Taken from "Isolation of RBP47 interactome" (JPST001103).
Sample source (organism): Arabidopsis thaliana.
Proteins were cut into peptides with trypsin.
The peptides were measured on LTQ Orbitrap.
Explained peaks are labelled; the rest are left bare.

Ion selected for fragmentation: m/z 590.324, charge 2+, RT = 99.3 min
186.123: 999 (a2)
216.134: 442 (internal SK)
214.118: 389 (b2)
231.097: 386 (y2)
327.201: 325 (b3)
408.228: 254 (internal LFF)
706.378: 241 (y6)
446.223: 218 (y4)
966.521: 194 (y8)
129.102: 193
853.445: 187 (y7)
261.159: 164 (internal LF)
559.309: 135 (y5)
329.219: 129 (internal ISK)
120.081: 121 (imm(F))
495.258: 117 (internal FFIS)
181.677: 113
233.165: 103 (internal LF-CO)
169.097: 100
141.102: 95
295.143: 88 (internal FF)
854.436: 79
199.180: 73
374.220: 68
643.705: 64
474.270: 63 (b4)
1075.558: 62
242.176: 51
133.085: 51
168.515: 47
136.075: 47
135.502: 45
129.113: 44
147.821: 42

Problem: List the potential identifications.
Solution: NVLFFISKPD, almost certain, 99%

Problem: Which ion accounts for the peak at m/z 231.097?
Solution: The ion at m/z 231.097 is y2, corresponding to the last 2 residues (PD), charge 1+.

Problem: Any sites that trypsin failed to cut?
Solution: No missed cleavages.